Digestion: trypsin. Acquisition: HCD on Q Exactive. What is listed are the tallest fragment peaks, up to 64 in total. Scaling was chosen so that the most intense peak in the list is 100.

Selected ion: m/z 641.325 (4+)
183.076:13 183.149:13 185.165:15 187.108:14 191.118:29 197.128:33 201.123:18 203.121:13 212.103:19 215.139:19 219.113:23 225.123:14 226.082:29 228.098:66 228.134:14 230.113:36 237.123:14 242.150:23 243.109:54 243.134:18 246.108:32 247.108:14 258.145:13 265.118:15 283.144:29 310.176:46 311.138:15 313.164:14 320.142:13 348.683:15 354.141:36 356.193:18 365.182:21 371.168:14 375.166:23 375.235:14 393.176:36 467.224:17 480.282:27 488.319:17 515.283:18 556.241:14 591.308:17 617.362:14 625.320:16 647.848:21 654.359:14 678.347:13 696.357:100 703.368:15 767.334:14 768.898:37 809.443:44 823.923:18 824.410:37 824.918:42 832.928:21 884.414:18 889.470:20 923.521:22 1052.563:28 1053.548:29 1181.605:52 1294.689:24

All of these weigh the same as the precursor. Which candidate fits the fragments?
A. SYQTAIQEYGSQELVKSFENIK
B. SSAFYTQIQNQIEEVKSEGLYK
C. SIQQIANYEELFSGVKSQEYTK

It's B: SSAFYTQIQNQIEEVKSEGLYK. Count of matched b and y ions: 0 for A, 16 for B and 1 for C.

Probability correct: 0.99
Explained peaks:
y(6)	696.357
b(3)-18	228.098
internal-QN	243.109
y(10)	1181.605
y(2)	310.176
y(14)-17^2 13C	824.918
y(13)^2	768.898
y(14)-17^2	824.410
internal-TQ	230.113
b(4)	393.176
b(3)	246.108
internal-AF-28	191.118
internal-FY-28	283.144
y(9)	1052.563
y(4)	480.282
y(11)	1294.689
b(4)-18	375.166
internal-QI	242.150
internal-AF	219.113
y(8)	923.521
y(11)^2	647.848
a(4)	365.182
y(14)^2	832.928
y(15)^2	889.470
internal-IE-28	215.139
internal-TQ-18	212.103
y(14)-18^2	823.923
internal-IQN	356.193
internal-IE	243.134
y(10)^2	591.308
internal-FY	311.138
internal-YT	265.118
y(6)^2	348.683
y(12)-17^2	703.368
internal-YT-28	237.123
internal-QNQ	371.168
b(7)-18	767.334
internal-IE-18	225.123
b(5)	556.241
internal-YT-18	247.108
y(6)-18	678.347